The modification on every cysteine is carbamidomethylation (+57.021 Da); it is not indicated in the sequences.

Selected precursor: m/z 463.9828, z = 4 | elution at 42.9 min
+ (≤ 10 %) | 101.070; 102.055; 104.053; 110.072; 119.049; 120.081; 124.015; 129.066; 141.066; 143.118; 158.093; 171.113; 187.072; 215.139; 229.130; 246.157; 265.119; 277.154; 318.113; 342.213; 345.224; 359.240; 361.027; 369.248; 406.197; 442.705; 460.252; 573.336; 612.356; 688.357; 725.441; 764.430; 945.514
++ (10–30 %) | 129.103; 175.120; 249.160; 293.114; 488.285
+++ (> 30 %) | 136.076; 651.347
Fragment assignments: 175.12: y1 +R, 612.36: y5, 725.44: y6 +L, 945.51: y8 +GY, 651.35: y12++, 187.07: b2 +AD, 318.11: b3 +M, 158.09: y1-NH3, 101.07: int. GA-CO, 129.07: int. GA, 215.14: int. LT, 249.16: int. YL-CO, 277.15: int. YL, 102.06: Imm-E, 104.05: Imm-M, 110.07: Imm-H, 136.08: Imm-Y
Leading candidate: ADMAYVGAEGYLTAHKR - 90%
Modifications: none
Calculated monoisotopic mass: 1851.8938 Da
Mass error: +4.5 ppm
Matched intensity: 70%
Cleavages seen: 7 of 16
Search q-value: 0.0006
Protein match: Phosphate/phosphite/phosphonate ABC transporter, periplasmic binding protein (HMPREF9195_00024, A0AA87TFY4)
Observed mass: 1851.902 Da
Residues the ladder does not order: A1-D2, A4-Y5, V6-E9, G10-Y11, T13-K16

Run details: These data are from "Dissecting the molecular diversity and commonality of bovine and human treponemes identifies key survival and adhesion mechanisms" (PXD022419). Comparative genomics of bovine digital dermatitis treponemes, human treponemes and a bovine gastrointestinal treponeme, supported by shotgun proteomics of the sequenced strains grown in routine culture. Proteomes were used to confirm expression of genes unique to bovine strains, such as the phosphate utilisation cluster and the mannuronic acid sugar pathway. Recorded for this sample: material: cell pellet. Digested with trypsin. Spectra were acquired on Q Exactive.